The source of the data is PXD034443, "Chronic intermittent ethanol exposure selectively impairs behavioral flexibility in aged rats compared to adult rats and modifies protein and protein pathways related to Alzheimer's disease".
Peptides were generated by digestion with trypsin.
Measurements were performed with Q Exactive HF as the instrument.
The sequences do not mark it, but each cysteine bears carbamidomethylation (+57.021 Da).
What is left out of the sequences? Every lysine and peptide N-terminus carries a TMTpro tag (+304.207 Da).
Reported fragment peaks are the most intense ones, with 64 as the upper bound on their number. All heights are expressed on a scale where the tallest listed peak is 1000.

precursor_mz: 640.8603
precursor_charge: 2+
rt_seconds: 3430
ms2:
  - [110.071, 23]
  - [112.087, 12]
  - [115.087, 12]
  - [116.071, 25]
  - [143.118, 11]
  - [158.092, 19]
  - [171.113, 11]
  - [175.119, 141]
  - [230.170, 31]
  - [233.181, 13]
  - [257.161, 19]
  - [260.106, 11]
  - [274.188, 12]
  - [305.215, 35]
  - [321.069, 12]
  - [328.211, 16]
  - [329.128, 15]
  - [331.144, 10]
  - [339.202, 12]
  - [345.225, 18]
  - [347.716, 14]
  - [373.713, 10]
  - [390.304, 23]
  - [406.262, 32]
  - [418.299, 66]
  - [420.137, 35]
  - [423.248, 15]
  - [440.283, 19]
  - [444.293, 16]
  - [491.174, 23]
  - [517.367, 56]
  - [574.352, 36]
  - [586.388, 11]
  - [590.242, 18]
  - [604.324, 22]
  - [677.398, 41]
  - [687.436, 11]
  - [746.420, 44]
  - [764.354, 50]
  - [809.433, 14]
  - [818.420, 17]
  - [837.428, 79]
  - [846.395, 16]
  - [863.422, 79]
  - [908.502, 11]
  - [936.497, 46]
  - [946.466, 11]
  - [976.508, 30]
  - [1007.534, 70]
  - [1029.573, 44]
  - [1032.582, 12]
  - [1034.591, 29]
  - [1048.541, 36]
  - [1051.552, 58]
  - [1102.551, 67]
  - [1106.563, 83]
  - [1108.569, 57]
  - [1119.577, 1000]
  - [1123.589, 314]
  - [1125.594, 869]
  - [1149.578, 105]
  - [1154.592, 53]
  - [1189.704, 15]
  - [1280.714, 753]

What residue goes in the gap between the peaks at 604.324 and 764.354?
The observed gap, 160.030, agrees with the residue mass of cysteine (C) with carbamidomethylation, 160.031.

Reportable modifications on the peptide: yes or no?
None to report.

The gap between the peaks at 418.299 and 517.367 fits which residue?
Difference 99.068, in line with valine (V) (residue mass 99.068).

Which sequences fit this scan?
- LVCCVAVR (99%)

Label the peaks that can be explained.
175.119 = y(1) +R, 274.188 = y(2) +V, 345.225 = y(3) +A, 444.293 = y(4) +V, 604.324 = y(5) +C, 764.354 = y(6) +C, 863.422 = y(7) +V, 418.299 = b(1) +L, 517.367 = b(2) +V, 677.398 = b(3) +C, 837.428 = b(4) +C, 936.497 = b(5) +V, 1007.534 = b(6) +A, 158.092 = y(1)-NH3, 257.161 = y(2)-NH3, 846.395 = y(7)-NH3, 390.304 = a(1), 809.433 = a(4), 908.502 = a(5), 1280.714 = parent, 112.087 = imm(R-NH3), 305.215 = intact tag

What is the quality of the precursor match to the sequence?
Since the calculated m/z is 640.8605, the error works out to -0.4 ppm.

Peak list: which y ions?
y1, y2, y3, y4, y5, y6 and y7.

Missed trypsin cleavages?
There are none.